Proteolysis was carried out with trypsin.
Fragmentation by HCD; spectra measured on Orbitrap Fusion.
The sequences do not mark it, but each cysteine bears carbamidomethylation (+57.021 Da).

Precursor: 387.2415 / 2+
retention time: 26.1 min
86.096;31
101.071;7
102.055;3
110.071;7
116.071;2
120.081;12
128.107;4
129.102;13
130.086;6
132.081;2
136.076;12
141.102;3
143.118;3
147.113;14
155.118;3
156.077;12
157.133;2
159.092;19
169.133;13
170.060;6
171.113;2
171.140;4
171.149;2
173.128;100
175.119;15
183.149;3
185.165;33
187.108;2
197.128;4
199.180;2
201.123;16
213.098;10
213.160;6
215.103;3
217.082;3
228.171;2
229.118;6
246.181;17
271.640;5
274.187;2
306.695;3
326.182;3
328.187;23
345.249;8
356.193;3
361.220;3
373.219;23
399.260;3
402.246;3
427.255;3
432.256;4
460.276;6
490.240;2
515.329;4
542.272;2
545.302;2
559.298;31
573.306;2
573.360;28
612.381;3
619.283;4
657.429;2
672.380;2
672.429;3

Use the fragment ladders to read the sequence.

The precursor at m/z 387.2415, charge 2+, has a neutral mass of 772.468 Da.

We read the y series from the C-terminus, starting from water plus a proton (19.018):
y1 147.113: +128.095 = K
y2 246.181: +99.068 = V
y3 345.249: +99.068 = V
y4 460.276: +115.027 = D
y5 573.360: +113.084 = L/I
y6 672.429: +99.069 = V
Delta mass, final y ion to intact peptide (MH+): 101.05 = T

The sequence assigned to this spectrum is TVLDVVK, and its computed mass is 772.469 Da. Telling L from I takes more than these masses.

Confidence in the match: 99%
Peak labels: 173.128 is a2 | 86.096 is immonium L/I | 573.360 is y5 | 328.187 is internal-VLD | 246.181 is y2 | 201.123 is b2 | 147.113 is y1 | 129.102 is y1-18 | 345.249 is y3 | 130.086 is y1-17 | 460.276 is y4 | 427.255 is internal-VLDV | 672.429 is y6 | 228.171 is y2-18